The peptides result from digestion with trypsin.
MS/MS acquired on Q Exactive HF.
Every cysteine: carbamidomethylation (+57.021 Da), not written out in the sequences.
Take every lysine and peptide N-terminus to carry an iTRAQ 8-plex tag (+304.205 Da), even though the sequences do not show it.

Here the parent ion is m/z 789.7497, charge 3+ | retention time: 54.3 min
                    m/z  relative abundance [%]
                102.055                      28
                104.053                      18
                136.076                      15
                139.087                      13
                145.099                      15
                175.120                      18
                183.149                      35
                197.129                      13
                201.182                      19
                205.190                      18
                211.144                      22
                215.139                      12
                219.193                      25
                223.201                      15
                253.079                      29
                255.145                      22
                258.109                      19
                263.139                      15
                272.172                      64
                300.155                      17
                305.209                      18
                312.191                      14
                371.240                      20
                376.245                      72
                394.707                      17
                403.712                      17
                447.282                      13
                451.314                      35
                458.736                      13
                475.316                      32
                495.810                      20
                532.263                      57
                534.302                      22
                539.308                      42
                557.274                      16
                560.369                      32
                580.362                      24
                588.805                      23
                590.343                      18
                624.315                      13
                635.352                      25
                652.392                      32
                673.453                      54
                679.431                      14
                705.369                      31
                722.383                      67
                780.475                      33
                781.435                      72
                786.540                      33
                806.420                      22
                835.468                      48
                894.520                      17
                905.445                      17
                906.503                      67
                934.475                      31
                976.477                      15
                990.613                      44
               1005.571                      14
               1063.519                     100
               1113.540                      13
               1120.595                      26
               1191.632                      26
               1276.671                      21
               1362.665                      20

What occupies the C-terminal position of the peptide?
Arginine, written R.

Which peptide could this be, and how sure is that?
AVDDTQEIADVAISTYVPR (confidence 99%)

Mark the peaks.
b7 = 1063.519; b1 = 376.245; y6 = 722.383; y8 = 906.503; y2 = 272.172; y7 = 835.468; b2 = 475.316; b4 = 705.369; b6 = 934.475; immonium E = 102.055; y11 = 1191.632; y10 = 1120.595; y5 = 635.352; b5 = 806.420; y2-NH3 = 255.145; y4 = 534.302; y3 = 371.240; b10 = 1362.665; int(QE) = 258.109; y1 = 175.120; b3 = 590.343; int(IAD) = 300.155; immonium Y = 136.076; int(YV) = 263.139; y9 = 1005.571; int(VP) = 197.129

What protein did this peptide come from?
Hemocyanin subunit L2 (A0A059TEX0), residues 459 to 477; the same sequence is also encoded elsewhere (other genes: 2).

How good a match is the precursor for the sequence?
Error 0.0 ppm vs. calculated m/z 789.7497.

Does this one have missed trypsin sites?
It has none.